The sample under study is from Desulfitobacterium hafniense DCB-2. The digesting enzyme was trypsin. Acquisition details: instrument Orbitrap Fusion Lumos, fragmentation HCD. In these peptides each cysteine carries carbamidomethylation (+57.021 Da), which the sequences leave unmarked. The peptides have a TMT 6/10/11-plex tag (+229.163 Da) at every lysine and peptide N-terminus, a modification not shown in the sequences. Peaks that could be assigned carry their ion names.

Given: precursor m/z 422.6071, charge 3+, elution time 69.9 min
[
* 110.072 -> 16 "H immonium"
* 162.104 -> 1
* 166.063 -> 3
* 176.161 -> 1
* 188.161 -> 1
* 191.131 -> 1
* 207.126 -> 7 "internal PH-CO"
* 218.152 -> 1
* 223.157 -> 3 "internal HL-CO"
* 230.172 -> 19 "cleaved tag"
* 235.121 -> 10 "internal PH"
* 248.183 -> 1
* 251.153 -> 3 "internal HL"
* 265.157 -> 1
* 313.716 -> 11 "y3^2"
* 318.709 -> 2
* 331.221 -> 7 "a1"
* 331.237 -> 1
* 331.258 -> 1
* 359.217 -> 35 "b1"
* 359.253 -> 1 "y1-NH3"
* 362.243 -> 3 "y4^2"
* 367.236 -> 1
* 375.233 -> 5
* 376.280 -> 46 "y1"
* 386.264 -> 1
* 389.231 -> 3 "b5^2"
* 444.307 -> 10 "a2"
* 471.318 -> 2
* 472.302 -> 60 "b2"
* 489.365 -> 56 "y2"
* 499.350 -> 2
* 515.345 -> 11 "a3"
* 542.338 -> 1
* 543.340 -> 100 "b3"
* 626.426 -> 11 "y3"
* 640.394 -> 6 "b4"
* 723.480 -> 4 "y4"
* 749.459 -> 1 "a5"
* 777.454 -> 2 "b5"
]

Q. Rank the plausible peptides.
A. ELAPHLK (almost certain)

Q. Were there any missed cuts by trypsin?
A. No missed sites.